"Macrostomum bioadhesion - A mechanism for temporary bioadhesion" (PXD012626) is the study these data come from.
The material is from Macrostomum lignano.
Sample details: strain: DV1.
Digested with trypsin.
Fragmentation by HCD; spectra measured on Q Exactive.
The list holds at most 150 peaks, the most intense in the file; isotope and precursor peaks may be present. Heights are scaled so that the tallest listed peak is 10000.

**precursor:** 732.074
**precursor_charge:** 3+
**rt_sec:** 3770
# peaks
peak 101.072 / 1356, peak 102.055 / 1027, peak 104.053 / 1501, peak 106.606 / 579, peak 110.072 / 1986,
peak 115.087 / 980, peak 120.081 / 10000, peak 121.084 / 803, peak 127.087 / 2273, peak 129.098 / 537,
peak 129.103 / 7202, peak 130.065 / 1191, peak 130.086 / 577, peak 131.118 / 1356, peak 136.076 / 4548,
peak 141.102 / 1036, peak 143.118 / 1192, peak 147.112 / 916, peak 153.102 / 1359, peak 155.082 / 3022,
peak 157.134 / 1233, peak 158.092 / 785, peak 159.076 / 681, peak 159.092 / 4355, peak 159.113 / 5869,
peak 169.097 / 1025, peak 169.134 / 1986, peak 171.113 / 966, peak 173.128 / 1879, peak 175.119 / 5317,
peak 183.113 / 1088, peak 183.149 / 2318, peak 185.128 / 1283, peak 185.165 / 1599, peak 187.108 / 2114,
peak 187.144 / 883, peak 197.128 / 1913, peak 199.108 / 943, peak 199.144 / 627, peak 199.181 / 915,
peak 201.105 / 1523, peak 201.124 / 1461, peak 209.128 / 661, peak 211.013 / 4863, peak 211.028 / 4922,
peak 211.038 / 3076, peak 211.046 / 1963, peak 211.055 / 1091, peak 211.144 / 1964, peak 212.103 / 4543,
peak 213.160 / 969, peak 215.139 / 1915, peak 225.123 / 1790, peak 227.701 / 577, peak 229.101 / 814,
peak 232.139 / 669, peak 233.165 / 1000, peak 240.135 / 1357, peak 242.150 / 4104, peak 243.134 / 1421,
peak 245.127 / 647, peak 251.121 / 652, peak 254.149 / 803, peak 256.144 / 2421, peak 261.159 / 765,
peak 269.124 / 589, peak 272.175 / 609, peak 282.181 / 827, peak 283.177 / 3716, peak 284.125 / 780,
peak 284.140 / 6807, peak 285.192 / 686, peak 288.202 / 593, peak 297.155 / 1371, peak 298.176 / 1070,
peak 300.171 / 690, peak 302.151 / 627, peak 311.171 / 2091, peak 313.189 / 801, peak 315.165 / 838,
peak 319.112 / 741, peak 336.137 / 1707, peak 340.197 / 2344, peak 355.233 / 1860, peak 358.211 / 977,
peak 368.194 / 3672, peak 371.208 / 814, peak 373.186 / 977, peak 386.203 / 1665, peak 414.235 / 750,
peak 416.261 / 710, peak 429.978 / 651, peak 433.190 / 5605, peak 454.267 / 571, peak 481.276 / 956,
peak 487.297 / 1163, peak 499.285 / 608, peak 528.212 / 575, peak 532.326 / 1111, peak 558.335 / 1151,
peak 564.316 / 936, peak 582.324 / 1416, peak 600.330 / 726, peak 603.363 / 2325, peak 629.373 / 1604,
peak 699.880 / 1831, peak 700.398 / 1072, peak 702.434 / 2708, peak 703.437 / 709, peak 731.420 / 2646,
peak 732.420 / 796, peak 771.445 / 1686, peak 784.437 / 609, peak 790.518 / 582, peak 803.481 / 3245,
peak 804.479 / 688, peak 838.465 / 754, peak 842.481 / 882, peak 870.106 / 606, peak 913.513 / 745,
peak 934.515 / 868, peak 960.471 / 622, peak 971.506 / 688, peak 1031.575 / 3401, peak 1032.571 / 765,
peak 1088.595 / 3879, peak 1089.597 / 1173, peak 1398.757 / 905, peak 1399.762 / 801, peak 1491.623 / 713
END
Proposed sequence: SVAGAITPVPGGVGPMTVAMLLR
How sure: 99%
Lower-ranked matches: none close
Elemental formula: C97H168N26O27S2; Share of listed intensity explained: 31%; Precursor neutral mass: 2193.200 Da; Order not shown by the fragments: S1-V2, A3-G4, P8-V9, P10-V13, M20-L21
Matched peaks:
ion	m/z
M immonium	104.053
y1-NH3	158.092
a2	159.113
b2-H2O	169.097
y1	175.119
b2	187.108
int. PGG	212.103
b3-H2O	240.135
int. GAI	242.150
int. VPG	254.149
y2	288.202
b4-H2O	297.155
int. TPV	298.176
int. VAM	302.151
int. VPGG	311.171
int. AGAI	313.189
b4	315.165
b5-H2O	368.194
b5	386.203
b6-H2O	481.276
b6	499.285
y4	532.326
b7-H2O	582.324
b7	600.330
y5	603.363
y14++	699.880
y6	702.434
y6 iso1	703.437
y7	803.481
y7 iso1	804.479
y8	934.515
y9	1031.575
y9 iso1	1032.571
y10	1088.595
y10 iso1	1089.597
y14	1398.757
y14 iso1	1399.762